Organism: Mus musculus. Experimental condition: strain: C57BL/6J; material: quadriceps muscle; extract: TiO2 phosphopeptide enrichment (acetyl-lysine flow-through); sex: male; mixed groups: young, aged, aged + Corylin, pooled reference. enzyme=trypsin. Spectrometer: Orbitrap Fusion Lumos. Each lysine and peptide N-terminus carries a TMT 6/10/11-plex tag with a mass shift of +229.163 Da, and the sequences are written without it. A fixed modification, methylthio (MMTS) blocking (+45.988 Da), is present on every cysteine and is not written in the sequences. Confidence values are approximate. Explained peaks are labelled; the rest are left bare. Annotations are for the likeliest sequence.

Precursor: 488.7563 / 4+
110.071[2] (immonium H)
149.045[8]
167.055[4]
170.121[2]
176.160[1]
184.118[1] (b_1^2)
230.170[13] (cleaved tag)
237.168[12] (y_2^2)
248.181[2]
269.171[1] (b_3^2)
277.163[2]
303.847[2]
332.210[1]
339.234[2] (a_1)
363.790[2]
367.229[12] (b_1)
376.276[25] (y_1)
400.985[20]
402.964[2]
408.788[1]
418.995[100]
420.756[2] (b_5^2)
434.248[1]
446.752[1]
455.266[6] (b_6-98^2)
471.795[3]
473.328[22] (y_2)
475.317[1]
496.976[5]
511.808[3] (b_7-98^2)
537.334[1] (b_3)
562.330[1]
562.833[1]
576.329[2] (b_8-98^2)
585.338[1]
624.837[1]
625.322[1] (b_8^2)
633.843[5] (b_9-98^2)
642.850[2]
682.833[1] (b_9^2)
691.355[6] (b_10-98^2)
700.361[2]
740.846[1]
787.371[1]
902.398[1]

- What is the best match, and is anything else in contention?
  HIGFRS[Phospho]LEDDPK, probability 0.99

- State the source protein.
  Nebulin (Neb, A0A571BF58), residues 1826 to 1837.